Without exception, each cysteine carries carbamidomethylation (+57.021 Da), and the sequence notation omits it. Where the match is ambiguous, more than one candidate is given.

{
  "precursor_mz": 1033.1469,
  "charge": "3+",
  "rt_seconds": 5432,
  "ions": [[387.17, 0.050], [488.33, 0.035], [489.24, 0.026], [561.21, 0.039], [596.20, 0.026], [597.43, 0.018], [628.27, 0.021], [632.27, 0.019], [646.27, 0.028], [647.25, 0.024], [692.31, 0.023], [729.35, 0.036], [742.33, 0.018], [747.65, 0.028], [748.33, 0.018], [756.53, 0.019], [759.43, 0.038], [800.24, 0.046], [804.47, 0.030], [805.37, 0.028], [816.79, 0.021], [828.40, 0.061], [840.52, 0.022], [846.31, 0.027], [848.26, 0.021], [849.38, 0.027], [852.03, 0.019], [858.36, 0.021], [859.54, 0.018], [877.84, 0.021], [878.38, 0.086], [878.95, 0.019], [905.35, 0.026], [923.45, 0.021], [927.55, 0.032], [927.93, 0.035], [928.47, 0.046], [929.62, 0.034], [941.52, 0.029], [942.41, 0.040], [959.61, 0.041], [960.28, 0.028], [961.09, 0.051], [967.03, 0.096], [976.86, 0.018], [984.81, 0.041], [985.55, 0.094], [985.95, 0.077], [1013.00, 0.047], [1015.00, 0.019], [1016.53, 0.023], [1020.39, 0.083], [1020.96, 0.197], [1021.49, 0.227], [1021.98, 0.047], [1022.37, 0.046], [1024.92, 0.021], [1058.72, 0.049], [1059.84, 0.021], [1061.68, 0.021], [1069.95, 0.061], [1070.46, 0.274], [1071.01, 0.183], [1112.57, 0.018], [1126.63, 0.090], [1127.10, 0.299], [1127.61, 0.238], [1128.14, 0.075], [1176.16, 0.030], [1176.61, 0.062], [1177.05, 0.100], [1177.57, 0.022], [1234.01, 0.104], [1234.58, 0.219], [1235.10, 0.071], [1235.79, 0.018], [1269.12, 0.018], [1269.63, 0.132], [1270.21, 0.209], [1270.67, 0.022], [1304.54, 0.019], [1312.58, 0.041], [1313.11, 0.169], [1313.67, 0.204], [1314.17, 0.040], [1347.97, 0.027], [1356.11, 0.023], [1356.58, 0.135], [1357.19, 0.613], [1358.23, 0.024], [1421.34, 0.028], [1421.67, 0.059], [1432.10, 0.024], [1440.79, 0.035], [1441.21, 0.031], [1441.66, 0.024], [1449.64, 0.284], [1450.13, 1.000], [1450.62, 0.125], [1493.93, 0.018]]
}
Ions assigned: 488.33 is y4 | 804.47 is y7 | 878.38 is y16++ | 927.55 is y17++ | 1020.96 is y19++ | 1070.46 is y20++ | 1126.63 is y21++ | 1176.16 is y22++ | 1234.01 is y23++ | 1313.11 is y25++ | 1356.58 is y26++ | 1449.64 is y28++ | 387.17 is b4 | 561.21 is b6 | 632.27 is b7 | 846.31 is b9 | 1058.72 is b11 | 729.35 is b8-H2O | 828.40 is b9-H2O | 1059.84 is b11 iso1
Candidates, best first: {"TVGESSADVLVADVGVSEYGDKDNSDLAER": "99%"}
Modified residues: none | Calculated monoisotopic mass: 3096.4371 Da | Precursor mass error: -5.9 ppm | Bonds covered: 13 of 29 | From protein: Endoplasmic reticulum resident protein 29 (AB1Y20_015816, A0AB34JZJ9) | Species: Prymnesium parvum | Measured neutral mass: 3096.419 Da | Order not shown by the fragments: T1-V2, G3-E4, A12-D13, G15-D23, N24-D26, L27-R30

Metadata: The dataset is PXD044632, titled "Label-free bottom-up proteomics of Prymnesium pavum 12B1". The sample material stems from Prymnesium parvum. Sample details: strain: 12B1; material: lyophilized cell pellet; extract: tryptic peptides (urea/SDS lysate). The protease here was trypsin. Spectra were acquired by CID fragmentation; the instrument was Orbitrap Fusion. Fragments were measured at unit resolution, so match them within 0.5 m/z.